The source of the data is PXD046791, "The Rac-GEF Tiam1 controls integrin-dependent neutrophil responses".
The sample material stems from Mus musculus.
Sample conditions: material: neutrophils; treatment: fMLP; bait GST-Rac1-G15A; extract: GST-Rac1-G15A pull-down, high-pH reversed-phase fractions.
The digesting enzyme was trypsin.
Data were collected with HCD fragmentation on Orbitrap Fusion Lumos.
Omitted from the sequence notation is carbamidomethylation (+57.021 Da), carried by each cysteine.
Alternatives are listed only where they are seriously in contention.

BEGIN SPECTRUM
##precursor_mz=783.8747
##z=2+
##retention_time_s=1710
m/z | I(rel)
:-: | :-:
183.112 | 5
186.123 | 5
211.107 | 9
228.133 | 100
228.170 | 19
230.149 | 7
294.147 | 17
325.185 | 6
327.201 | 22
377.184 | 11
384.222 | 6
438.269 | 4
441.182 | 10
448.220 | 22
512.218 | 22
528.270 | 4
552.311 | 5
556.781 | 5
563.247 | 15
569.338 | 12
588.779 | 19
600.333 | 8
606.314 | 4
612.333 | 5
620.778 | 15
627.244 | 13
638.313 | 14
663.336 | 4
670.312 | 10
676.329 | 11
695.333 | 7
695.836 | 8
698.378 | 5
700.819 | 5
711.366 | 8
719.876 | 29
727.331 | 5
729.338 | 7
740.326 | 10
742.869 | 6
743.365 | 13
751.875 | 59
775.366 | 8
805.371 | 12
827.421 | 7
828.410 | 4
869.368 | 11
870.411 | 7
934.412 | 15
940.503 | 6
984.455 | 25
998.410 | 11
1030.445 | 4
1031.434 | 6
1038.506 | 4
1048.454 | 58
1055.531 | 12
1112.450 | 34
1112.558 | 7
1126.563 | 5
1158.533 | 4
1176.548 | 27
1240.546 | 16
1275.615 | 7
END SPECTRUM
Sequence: LNVKNEELDAM[Oxidation]M[Oxidation]K
Confidence in the match: very high, 99%
Calculated mass: 1565.7429 Da
Mass error: -5.2 ppm
Explained intensity: 80%
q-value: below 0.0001
Observed mass: 1565.735 Da
Order not fixed by the main ion series: M12-K13
Fragment annotation: 294.147 [y2] | 441.182 [y3] | 512.218 [y4] | 627.244 [y5] | 740.326 [y6] | 869.368 [y7] | 998.410 [y8] | 1112.450 [y9] | 1240.546 [y10] | 620.778 [y10^2] | 670.312 [y11^2] | 727.331 [y12^2] | 228.133 [b2] | 327.201 [b3] | 569.338 [b5] | 698.378 [b6] | 827.421 [b7] | 940.503 [b8] | 1055.531 [b9] | 528.270 [b9^2] | 1126.563 [b10] | 230.149 [y2-CH4SO] | 377.184 [y3-CH4SO] | 448.220 [y4-CH4SO] | 563.247 [y5-CH4SO] | 676.329 [y6-CH4SO] | 805.371 [y7-CH4SO] | 934.412 [y8-CH4SO] | 1048.454 [y9-CH4SO] | 1176.548 [y10-CH4SO] | 588.779 [y10-CH4SO^2] | 1275.615 [y11-CH4SO] | 638.313 [y11-CH4SO^2] | 695.333 [y12-CH4SO^2] | 211.107 [b2-NH3] | 438.269 [b4-NH3] | 552.311 [b5-NH3] | 1038.506 [b9-NH3] | 751.875 [p-CH4SO^2] | 775.366 [p-NH3^2] | 228.170 [int. VK] | 695.836 [y12-CH4SO^2 13C]